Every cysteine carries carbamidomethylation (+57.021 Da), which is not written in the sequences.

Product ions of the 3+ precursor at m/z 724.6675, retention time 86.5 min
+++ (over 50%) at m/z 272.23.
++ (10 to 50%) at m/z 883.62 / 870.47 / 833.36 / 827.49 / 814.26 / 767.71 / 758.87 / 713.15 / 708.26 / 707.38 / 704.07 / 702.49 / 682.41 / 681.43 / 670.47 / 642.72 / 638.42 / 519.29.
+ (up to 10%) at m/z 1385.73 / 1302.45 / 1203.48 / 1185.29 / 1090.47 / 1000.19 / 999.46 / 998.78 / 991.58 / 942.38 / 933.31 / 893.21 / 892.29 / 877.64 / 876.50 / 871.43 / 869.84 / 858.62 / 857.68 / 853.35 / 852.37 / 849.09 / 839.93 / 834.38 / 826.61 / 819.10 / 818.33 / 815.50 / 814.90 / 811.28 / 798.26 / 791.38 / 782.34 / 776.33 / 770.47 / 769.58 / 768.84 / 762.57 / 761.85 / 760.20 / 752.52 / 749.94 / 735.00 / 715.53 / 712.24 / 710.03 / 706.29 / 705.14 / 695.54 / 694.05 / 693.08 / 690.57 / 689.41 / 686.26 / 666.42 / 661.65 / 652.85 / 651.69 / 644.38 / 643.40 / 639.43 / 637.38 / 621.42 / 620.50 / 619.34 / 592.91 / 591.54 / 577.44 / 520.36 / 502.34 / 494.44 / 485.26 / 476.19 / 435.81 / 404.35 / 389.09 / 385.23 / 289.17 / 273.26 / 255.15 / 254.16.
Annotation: 272.23 (b3-H2O), 389.09 (b4), 476.19 (b5), 638.42 (y5), 639.43 (y5 13C), 642.72 (b13-H2O++), 670.47 (y12++), 702.49 (b14++), 758.87 (b15-H2O++), 767.71 (b15++), 791.38 (y14++), 833.36 (b8), 834.38 (b8 13C), 849.09 (y15++), 852.37 (y7-H2O), 870.47 (y7), 871.43 (y7 13C), 883.62 (y16-H2O++), 1203.48 (b12)
Peptide: TGMVSDIEPDGTVTMLDDNR[+6.0201] - 0.99
Modified residues: a heavy SILAC label on R20 | Bonds covered: 8 of 19 | Source protein: Ubiquitin-activating enzyme E1 1 (UBA1, P22515) | Position in protein: 183-202 | Taxon: Saccharomyces cerevisiae | Measured neutral mass: 2170.981 Da | Order not fixed by the main ion series: T1-V4, I7-E8, P9-T12, L16-R20

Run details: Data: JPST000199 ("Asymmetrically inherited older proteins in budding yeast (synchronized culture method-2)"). Organism of origin: Saccharomyces cerevisiae. Sample conditions: run type: fraction series; material: daughter cells; time: one synchronized cell cycle from virgin G1 cells; fraction: 1. Cleavage enzyme: trypsin. The mass spectrometer was LTQ Orbitrap. Fragment masses are of low resolution, good to about 0.5 m/z.